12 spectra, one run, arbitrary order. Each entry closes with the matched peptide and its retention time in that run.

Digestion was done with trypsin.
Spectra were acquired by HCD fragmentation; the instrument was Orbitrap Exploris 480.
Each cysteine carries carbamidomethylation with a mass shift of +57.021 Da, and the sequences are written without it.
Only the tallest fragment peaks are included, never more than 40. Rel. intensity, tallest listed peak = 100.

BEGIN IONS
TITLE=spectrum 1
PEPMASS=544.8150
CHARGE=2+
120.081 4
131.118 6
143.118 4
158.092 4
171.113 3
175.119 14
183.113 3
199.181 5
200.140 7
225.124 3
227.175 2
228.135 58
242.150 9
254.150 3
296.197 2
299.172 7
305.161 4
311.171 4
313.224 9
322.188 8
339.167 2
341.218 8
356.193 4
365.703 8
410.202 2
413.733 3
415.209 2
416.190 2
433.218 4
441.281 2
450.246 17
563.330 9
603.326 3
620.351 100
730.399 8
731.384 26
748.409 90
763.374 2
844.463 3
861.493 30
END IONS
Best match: GGLLQGIQFR 99%
Peak annotations: 120.081 (Imm-F), 143.118 (GL-CO internal), 158.092 (y1-NH3), 171.113 (GL internal), 175.119 (y1), 199.181 (LL-CO internal), 200.140 (a3), 227.175 (LL internal), 228.135 (b3), 242.150 (LQ internal), 299.172 (LQG internal), 305.161 (y2-NH3), 313.224 (a4), 322.188 (y2), 341.218 (b4), 433.218 (y3-NH3), 450.246 (y3), 563.330 (y4), 603.326 (y5-NH3), 620.351 (y5), 731.384 (y6-NH3), 748.409 (y6), 844.463 (y7-NH3), 861.493 (y7)
tR = 63.3 min

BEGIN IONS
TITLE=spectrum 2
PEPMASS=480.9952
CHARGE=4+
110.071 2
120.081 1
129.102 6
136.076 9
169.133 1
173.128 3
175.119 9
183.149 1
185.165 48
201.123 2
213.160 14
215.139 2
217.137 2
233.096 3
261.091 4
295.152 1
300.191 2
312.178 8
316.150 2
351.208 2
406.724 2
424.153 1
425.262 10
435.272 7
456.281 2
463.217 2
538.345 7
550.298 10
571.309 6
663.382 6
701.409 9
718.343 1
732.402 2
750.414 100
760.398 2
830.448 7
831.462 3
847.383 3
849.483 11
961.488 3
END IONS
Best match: KIVDDM[Oxidation]ELMEYLIHR 99%
Peak annotations: 110.071 (Imm-H), 136.076 (Imm-Y), 175.119 (y1), 295.152 (y2-NH3), 312.178 (y2), 351.208 (y5(2+)), 406.724 (y6-H2O(2+)), 424.153 (MEY internal), 425.262 (y3), 456.281 (b4), 538.345 (y4), 571.309 (b5), 701.409 (y5), 718.343 (b6), 830.448 (y6), 847.383 (b7), 961.488 (y7)
tR = 65.6 min

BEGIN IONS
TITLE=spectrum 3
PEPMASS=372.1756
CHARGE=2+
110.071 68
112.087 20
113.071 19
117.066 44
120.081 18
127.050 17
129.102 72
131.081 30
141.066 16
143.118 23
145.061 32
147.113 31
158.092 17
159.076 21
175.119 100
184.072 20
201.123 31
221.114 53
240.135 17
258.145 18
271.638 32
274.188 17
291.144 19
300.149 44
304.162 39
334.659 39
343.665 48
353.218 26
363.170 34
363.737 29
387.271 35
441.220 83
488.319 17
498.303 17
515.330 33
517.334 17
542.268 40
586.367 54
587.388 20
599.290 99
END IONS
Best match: GSGTHER 99%
Peak annotations: 110.071 (Imm-H), 112.087 (Imm-R-NH3), 117.066 (a2), 127.050 (b2-H2O), 131.081 (GT-CO internal), 141.066 (GT-H2O internal), 145.061 (b2), 158.092 (y1-NH3), 159.076 (GT internal), 175.119 (y1), 184.072 (b3-H2O), 271.638 (y4(2+)), 291.144 (y5-H2O(2+)), 300.149 (y5(2+)), 304.162 (y2), 334.659 (y6-H2O(2+)), 343.665 (y6(2+)), 363.170 (parent-H2O(2+)), 441.220 (y3), 542.268 (y4), 599.290 (y5)
tR = 35.5 min

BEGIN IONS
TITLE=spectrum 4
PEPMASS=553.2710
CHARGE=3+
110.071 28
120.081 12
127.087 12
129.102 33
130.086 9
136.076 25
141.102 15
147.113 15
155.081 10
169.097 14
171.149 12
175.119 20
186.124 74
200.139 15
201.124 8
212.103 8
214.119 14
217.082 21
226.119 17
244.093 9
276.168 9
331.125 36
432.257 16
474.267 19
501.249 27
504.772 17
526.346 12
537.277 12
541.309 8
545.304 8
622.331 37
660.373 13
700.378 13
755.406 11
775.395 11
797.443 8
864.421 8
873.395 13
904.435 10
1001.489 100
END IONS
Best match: NVSENIPEDLDERK 99%
Peak annotations: 129.102 (y1-H2O), 130.086 (y1-NH3), 147.113 (y1), 186.124 (a2), 214.119 (b2), 331.125 (SEN internal), 432.257 (y3), 501.249 (y8(2+)), 660.373 (y5), 775.395 (y6), 904.435 (y7), 1001.489 (y8)
tR = 48.9 min

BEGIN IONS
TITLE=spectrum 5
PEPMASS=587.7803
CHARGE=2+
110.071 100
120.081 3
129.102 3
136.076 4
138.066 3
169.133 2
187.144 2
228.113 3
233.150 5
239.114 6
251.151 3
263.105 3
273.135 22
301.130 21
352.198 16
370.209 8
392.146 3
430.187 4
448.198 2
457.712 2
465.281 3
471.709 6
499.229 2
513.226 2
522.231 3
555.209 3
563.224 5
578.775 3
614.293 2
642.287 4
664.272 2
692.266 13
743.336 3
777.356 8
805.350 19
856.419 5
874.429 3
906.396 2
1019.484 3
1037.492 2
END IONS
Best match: HYFDEIHTI 99%
Peak annotations: 110.071 (Imm-H), 120.081 (Imm-F), 136.076 (Imm-Y), 233.150 (y2), 239.114 (HT internal), 251.151 (IH internal), 263.105 (FD internal), 273.135 (a2), 301.130 (b2), 352.198 (y3-H2O), 370.209 (y3), 392.146 (FDE internal), 430.187 (b3-H2O), 448.198 (b3), 465.281 (y4-H2O), 471.709 (b7(2+)), 513.226 (b8-H2O(2+)), 522.231 (b8(2+)), 555.209 (YFDE internal), 563.224 (b4), 578.775 (parent-H2O(2+)), 664.272 (a5), 692.266 (b5), 777.356 (a6), 805.350 (b6), 856.419 (y7-H2O), 874.429 (y7), 1019.484 (y8-H2O), 1037.492 (y8)
tR = 56.0 min

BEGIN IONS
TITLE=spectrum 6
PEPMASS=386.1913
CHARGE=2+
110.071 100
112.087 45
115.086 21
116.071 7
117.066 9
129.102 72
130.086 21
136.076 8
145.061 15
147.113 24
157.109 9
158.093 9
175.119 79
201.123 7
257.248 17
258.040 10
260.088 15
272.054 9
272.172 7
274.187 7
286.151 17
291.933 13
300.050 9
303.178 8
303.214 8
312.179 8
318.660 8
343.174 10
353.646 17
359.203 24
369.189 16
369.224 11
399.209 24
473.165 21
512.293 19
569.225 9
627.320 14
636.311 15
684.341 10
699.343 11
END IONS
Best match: SGDLSHR 99%
Peak annotations: 110.071 (Imm-H), 112.087 (Imm-R-NH3), 117.066 (a2), 145.061 (b2), 157.109 (y1-H2O), 158.093 (y1-NH3), 175.119 (y1), 260.088 (b3), 312.179 (y2), 399.209 (y3), 512.293 (y4), 627.320 (y5), 684.341 (y6)
tR = 25.4 min

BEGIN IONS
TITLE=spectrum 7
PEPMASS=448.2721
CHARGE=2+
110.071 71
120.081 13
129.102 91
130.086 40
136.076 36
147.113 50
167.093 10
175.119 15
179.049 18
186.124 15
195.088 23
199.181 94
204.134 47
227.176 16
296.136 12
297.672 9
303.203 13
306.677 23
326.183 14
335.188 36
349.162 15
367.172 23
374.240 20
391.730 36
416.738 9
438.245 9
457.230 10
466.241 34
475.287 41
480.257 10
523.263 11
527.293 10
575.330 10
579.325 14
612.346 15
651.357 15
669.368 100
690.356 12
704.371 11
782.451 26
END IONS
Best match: LLGHTAVGK 99%
Peak annotations: 110.071 (Imm-H), 129.102 (y1-H2O), 130.086 (y1-NH3), 147.113 (y1), 167.093 (GH-CO internal), 186.124 (y2-H2O), 195.088 (GH internal), 199.181 (a2), 204.134 (y2), 227.176 (b2), 296.136 (GHT internal), 297.672 (y6-H2O(2+)), 303.203 (y3), 306.677 (y6(2+)), 326.183 (y7-H2O(2+)), 335.188 (y7(2+)), 367.172 (GHTA internal), 374.240 (y4), 391.730 (y8(2+)), 475.287 (y5), 575.330 (b6-H2O), 612.346 (y6), 651.357 (y7-H2O), 669.368 (y7), 782.451 (y8)
tR = 37.0 min

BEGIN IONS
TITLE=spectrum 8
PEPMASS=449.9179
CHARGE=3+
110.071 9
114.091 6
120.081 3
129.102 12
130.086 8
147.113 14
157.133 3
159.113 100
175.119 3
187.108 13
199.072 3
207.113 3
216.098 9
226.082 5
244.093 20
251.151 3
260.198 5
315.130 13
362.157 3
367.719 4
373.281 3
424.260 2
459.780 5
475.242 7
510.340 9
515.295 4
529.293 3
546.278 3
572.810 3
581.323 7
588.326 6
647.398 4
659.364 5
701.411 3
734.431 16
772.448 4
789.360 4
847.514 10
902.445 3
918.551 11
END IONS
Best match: SVNEAISHHLIK 99%
Peak annotations: 110.071 (Imm-H), 129.102 (y1-H2O), 130.086 (y1-NH3), 147.113 (y1), 159.113 (a2), 187.108 (b2), 216.098 (NE-CO internal), 226.082 (NE-H2O internal), 244.093 (NE internal), 251.151 (HL internal), 260.198 (y2), 315.130 (NEA internal), 362.157 (SHH internal), 367.719 (y6(2+)), 373.281 (y3), 424.260 (y7(2+)), 459.780 (y8(2+)), 475.242 (ISHH internal), 510.340 (y4), 515.295 (y9-H2O(2+)), 572.810 (y10-NH3(2+)), 581.323 (y10(2+)), 647.398 (y5), 734.431 (y6), 847.514 (y7), 918.551 (y8)
tR = 44.8 min

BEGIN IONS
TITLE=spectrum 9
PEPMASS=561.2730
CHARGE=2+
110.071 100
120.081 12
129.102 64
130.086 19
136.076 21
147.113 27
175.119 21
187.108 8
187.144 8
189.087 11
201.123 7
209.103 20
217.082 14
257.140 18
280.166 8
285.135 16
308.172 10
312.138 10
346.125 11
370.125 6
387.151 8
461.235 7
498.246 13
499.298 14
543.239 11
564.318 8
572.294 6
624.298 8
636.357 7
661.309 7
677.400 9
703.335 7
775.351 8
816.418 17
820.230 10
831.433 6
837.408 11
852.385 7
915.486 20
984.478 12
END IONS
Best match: HFNVYNAEK 99%
Peak annotations: 110.071 (Imm-H), 120.081 (Imm-F), 129.102 (y1-H2O), 130.086 (y1-NH3), 136.076 (Imm-Y), 147.113 (y1), 257.140 (a2), 285.135 (b2), 461.235 (y4), 498.246 (b4), 624.298 (y5), 661.309 (b5), 775.351 (b6), 837.408 (y7), 984.478 (y8)
tR = 41.2 min

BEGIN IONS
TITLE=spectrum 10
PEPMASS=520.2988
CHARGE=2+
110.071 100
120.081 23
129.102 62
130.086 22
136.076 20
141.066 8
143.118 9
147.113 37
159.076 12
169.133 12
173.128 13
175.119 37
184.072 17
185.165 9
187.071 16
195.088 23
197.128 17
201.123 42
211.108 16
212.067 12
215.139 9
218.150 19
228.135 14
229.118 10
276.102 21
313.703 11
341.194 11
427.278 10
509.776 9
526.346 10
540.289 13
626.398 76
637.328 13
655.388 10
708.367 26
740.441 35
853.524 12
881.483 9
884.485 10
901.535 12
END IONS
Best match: GEINPQIIR 98%
Peak annotations: 159.076 (a2), 175.119 (y1), 187.071 (b2), 313.703 (y5(2+)), 626.398 (y5), 740.441 (y6), 853.524 (y7)
tR = 52.0 min

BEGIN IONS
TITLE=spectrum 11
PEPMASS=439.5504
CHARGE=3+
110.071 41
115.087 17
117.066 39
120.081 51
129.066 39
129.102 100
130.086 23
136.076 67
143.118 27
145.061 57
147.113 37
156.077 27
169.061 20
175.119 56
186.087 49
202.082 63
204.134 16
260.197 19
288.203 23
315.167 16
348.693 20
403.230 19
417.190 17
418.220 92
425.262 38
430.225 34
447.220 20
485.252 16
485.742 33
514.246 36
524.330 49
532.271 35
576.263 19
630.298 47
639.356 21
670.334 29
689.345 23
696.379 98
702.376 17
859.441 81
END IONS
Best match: SGGAGQYGDVHIR 99%
Peak annotations: 110.071 (Imm-H), 117.066 (a2), 129.066 (GA internal), 136.076 (Imm-Y), 145.061 (b2), 175.119 (y1), 186.087 (GQ internal), 202.082 (b3), 288.203 (y2), 348.693 (y6(2+)), 425.262 (y3), 430.225 (y7(2+)), 485.252 (y8-H2O(2+)), 485.742 (y8-NH3(2+)), 524.330 (y4), 639.356 (y5), 696.379 (y6), 859.441 (y7)
tR = 42.9 min

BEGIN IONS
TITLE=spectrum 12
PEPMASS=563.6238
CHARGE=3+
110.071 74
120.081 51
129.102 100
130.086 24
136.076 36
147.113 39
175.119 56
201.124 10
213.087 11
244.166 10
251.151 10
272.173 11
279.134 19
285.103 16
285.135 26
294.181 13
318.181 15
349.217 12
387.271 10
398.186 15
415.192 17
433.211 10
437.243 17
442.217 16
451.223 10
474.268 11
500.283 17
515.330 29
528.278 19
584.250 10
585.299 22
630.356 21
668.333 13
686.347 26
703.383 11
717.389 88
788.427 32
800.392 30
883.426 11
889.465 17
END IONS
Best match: REEIGTNTASDQLVR 99%
Peak annotations: 175.119 (y1), 387.271 (y3), 415.192 (b3), 442.217 (b8-H2O(2+)), 451.223 (b8(2+)), 500.283 (a4), 515.330 (y4), 528.278 (b4), 585.299 (b5), 630.356 (y5), 668.333 (b6-H2O), 686.347 (b6), 717.389 (y6), 788.427 (y7), 800.392 (b7), 883.426 (b8-H2O)
tR = 45.6 min